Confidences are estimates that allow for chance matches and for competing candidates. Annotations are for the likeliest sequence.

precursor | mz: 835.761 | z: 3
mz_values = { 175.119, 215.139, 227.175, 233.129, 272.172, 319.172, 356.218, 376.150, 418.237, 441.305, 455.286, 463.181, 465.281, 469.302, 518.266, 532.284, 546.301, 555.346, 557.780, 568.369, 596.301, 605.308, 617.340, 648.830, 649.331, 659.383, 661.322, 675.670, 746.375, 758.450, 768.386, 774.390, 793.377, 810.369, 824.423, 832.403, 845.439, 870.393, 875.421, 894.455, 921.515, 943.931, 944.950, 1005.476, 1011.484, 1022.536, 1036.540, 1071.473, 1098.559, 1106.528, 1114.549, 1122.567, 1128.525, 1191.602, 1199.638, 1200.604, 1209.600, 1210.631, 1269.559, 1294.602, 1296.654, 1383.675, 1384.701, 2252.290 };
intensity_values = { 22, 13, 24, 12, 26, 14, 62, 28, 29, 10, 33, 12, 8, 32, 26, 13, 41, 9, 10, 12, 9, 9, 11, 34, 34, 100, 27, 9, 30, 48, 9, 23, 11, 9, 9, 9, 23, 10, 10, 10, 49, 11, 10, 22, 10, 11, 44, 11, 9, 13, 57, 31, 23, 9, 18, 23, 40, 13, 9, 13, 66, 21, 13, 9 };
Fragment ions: 175.119: y1 | 319.172: y3 | 418.237: y4 | 546.301: y5 | 659.383: y6 | 758.450: y7 | 921.515: y8 | 1036.540: y9 | 1296.654: y11 | 648.830: y11^2 | 1383.675: y12 | 215.139: b2 | 465.281: b4 | 1122.567: b10 | 1209.600: b11 | 605.308: b11^2 | 1191.602: b11-H2O | 596.301: b11-H2O^2 | 376.150: internal PYD | 463.181: internal SPYD | 649.331: y11^2 M+1
Putative peptide: LTIHGKEDEVSPYDYVLQVSGR
Assignment confidence: 99%
Next best: none
Calculated mass: 2504.2547 Da
Share of listed intensity explained: 47%
From protein: Phosphatidylinositol 4,5-bisphosphate 3-kinase catalytic subunit beta isoform (PIK3CB, P42338)
Residues: 232-253
Species: Homo sapiens
Measured neutral mass: 2504.261 Da
Stretches of unproven order: L1-T2, I3-H4, G5-V10, P12-Y13, S20-G21

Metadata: This sample is of Homo sapiens origin. Conditions of this sample: strain: LoVo. Proteins were digested with trypsin. Fragmentation was carried out by HCD.